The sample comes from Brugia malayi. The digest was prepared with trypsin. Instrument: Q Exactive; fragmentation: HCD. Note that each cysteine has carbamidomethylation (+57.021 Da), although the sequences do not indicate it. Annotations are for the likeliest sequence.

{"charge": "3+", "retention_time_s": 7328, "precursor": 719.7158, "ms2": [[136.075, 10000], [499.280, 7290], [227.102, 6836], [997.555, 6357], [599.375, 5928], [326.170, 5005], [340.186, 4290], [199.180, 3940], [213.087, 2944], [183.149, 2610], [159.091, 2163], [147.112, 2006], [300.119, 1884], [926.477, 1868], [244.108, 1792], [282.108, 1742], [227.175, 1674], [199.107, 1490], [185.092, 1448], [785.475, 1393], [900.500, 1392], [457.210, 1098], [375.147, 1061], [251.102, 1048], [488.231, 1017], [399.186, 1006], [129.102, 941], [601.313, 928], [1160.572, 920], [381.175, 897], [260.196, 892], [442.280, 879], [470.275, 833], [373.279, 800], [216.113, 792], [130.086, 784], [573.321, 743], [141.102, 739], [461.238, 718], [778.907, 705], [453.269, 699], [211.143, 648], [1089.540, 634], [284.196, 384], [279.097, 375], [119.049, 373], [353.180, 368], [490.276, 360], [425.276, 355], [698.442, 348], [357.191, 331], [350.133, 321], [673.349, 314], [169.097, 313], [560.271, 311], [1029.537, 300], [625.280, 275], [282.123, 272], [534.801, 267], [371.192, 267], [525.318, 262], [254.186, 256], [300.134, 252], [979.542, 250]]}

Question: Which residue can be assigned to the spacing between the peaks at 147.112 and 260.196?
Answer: It works out to 113.084, which fits leucine or isoleucine (L/I) (residue mass 113.084).

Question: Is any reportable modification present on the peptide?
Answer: No reportable modification.

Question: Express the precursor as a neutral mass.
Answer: 2156.126 Da, found by subtracting 1.00728 from the m/z and multiplying the difference by 3.

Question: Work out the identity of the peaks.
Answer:
y1: 147.112
y2: 260.196
y3: 373.279
y5: 599.375
y6: 698.442
y7: 785.475
y8: 900.500
y9: 997.555
y9²⁺: 499.280
y10²⁺: 534.801
y14²⁺: 778.907
b2: 227.175
b3: 284.196
b4: 470.275
b5: 601.313
b8: 926.477
b9: 1089.540
b10: 1160.572
y1-H2O: 129.102
y1-NH3: 130.086
y9-H2O: 979.542
y9-H2O²⁺: 490.276
a2: 199.180
a4: 442.280
a5: 573.321
internal AP-CO: 141.102
internal AP: 169.097
internal PI-CO: 183.149
internal PD-CO: 185.092
internal PE-CO: 199.107
internal PI: 211.143
internal PD: 213.087
internal GW-CO: 216.113
internal PE: 227.102
internal GW: 244.108
internal DY-CO: 251.102
internal DY: 279.097
internal PDS-H2O: 282.108
internal PDS: 300.119
internal PID: 326.170
internal PEI: 340.186
internal DYA: 350.133
internal IGW: 357.191
internal GWM: 375.147
internal PDSV: 399.186
internal PEII: 453.269
internal MPID: 457.210
internal IGWM: 488.231
internal PIDYA: 560.271
internal PDSVPE: 625.280
immonium Y: 136.075
immonium W: 159.091

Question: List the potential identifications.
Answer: LIGWMPIDYAPDSVPEIIK 0.99